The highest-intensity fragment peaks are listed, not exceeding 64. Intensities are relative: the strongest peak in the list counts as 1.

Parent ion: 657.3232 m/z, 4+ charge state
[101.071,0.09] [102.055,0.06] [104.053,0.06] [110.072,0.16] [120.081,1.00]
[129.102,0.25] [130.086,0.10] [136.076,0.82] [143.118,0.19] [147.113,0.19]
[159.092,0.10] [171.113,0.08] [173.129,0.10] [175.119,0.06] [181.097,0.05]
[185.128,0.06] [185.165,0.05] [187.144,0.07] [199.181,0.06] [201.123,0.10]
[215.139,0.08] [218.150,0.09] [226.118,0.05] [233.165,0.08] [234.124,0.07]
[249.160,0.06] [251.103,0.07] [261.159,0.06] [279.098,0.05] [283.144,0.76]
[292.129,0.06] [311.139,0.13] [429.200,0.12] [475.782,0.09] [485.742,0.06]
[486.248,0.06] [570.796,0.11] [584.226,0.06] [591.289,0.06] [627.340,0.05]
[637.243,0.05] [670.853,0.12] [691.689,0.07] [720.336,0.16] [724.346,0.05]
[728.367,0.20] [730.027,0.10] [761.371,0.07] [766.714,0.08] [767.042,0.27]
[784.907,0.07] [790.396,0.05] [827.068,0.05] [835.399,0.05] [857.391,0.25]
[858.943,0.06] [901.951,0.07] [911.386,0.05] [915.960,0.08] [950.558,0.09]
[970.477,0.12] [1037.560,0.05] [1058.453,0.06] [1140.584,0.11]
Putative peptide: FYQN(+0.98)NKDFIDSLGLLHEQNMAK [uncertain, 40%]; or FYQNN(+0.98)KDFIDSLGLLHEQNMAK [outside chance, 35%]; or FYQ(+0.98)NNKDFIDSLGLLHEQNMAK [outside chance, 20%]
Same sequence; the site is what is uncertain.
Taxon: Homo sapiens; Precursor neutral mass: 2625.264 Da
Explained peaks for the leading candidate: 101.071 immonium Q | 102.055 immonium E | 104.053 immonium M | 110.072 immonium H | 120.081 immonium F | 129.102 y1-H2O | 130.086 y1-NH3 | 136.076 immonium Y | 143.118 int(LG-CO) | 147.113 y1 | 171.113 int(LG) | 201.123 y2-NH3 | 218.150 y2 | 233.165 int(FI-CO) | 261.159 int(FI) | 283.144 a2 | 292.129 int(YQ) | 311.139 b2 | 429.200 y7++ | 485.742 y8++ | 486.248 y8++ iso1 | 570.796 y10++ | 591.289 y5 | 627.340 y11++ | 670.853 y12++ | 691.689 y18+++ | 720.336 y6 | 728.367 y13++ | 730.027 y19+++ | 784.907 y14++ | 827.068 y21+++ | 857.391 y7 | 911.386 b7 | 915.960 y16++ | 970.477 y8 | 1058.453 b8 | 1140.584 y10

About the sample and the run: organism=Homo sapiens. The sample: material: prostate tissue, FFPE radical prostatectomy; extract: whole cell protein extract, FASP digest; method: super-SILAC spike-in, SAX fractionation, Q Exactive. Digestion protease: trypsin. The fragmentation method was HCD.